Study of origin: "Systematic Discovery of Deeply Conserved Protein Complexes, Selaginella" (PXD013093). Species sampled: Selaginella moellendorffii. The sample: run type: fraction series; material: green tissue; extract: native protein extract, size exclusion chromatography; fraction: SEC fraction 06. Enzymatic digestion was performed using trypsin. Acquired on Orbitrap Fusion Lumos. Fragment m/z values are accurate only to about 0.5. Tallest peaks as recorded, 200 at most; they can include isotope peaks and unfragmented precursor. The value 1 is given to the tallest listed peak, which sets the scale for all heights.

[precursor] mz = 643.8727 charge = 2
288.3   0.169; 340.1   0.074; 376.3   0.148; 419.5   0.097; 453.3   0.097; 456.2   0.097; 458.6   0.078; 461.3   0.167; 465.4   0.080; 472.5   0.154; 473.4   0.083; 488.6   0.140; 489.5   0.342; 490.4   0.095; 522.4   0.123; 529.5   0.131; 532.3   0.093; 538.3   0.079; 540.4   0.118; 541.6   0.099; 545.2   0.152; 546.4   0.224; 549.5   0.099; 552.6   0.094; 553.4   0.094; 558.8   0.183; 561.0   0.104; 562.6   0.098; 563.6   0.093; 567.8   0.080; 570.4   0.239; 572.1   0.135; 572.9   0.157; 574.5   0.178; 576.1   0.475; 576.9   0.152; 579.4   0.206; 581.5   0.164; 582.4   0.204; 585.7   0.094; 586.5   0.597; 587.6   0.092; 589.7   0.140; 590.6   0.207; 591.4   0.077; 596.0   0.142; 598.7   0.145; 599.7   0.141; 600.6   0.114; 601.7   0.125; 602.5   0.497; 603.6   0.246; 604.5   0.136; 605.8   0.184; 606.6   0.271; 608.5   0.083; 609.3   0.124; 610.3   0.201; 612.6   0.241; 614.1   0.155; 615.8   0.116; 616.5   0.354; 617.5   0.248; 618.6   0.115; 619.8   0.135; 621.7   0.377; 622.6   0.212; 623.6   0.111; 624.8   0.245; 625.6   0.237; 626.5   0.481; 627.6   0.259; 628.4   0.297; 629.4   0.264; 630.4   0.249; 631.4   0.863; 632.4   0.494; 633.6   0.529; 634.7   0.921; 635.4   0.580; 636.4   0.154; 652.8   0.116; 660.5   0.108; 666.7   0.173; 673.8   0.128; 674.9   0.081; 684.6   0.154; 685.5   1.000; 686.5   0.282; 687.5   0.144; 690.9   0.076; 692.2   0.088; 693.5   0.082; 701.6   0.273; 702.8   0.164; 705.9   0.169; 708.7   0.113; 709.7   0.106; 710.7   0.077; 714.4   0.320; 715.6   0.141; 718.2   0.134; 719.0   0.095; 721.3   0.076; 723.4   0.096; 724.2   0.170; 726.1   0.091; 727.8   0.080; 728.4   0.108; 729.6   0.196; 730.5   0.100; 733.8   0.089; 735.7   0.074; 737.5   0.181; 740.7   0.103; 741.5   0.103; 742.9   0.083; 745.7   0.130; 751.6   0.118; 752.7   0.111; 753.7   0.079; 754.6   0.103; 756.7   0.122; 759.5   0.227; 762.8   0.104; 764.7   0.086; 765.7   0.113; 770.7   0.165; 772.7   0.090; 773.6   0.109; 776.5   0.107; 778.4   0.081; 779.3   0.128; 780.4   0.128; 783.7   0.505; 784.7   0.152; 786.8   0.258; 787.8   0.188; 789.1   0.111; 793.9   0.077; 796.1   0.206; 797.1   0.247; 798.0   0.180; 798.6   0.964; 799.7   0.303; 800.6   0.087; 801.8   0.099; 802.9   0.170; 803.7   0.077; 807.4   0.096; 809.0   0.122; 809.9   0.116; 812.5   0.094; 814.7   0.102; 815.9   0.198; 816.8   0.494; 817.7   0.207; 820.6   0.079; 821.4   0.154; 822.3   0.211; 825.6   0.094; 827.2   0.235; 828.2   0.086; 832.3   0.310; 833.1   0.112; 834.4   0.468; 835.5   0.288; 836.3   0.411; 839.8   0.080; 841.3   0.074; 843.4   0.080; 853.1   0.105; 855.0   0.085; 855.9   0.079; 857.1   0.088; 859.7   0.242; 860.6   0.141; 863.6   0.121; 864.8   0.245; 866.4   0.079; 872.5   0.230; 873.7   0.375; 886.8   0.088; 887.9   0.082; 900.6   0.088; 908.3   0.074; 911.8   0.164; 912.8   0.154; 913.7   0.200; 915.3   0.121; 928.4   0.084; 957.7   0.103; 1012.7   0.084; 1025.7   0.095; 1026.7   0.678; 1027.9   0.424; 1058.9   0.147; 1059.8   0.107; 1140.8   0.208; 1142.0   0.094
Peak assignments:
  472.5 y4
  586.5 y5
  685.5 y6
  798.6 y7
  1026.7 y9
  376.3 b3
  489.5 b4
  602.5 b5
  701.6 b6
  1140.8 b10
  634.7 precursor-H2O^2+
  490.4 b4 isotope
  587.6 y5 isotope
  603.6 b5 isotope
  686.5 y6 isotope
  799.7 y7 isotope
  1027.9 y9 isotope
  1142.0 b10 isotope
ID: FLDIIVNPEVK
Probability correct: 0.99
Backbone bonds with an ion: 7 of 10 | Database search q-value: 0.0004 | Neutral mass: 1285.731 Da | Order not fixed by the main ion series: F1-L2, P8-V10